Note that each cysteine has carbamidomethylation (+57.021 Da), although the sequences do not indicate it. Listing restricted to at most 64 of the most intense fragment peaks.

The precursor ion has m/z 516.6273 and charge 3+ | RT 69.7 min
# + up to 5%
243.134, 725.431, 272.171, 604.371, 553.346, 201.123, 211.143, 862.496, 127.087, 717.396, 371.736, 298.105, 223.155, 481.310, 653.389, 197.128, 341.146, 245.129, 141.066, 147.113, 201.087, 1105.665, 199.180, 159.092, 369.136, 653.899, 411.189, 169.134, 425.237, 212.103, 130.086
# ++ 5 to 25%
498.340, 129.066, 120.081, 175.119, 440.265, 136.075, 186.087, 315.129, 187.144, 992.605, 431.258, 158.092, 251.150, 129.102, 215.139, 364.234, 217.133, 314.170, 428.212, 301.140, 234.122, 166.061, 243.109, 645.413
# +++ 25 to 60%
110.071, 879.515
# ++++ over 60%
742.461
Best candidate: GANAELIHPFPLLR
ID confidence: very high
Modifications: none
Formula: C72H114N20O18
Theoretical neutral mass: 1546.8620 Da
Mass error: -1.2 ppm
Cleavages seen: 9 of 13
Measured neutral mass: 1546.860 Da
Stretches of unproven order: G1-A2, A4-E5, P11-L13
Explained peaks: {"imm(H)": 110.071, "imm(F)": 120.081, "b2": 129.066, "y1-17": 158.092, "y1": 175.119, "int(AN)": 186.087, "int(AE)": 201.087, "int(PL)": 211.143, "int(EL-28)": 215.139, "int(PF-28)": 217.133, "int(IH-28)": 223.155, "b3": 243.109, "int(EL)": 243.134, "int(PF)": 245.129, "int(IH)": 251.150, "int(AEL)": 314.170, "int(NAE)": 315.129, "int(LIH)": 364.234, "y6^2": 371.736, "int(NAEL)": 428.212, "y7^2": 440.265, "y4-17": 481.310, "y4": 498.340, "y9^2": 553.346, "y5": 645.413, "y11^2": 653.389, "y6-17": 725.431, "y6": 742.461, "y7-17": 862.496, "y7": 879.515, "y8": 992.605}

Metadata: The sample was taken from Dreissena polymorpha. Proteolysis: trypsin. Spectrometer: Q Exactive.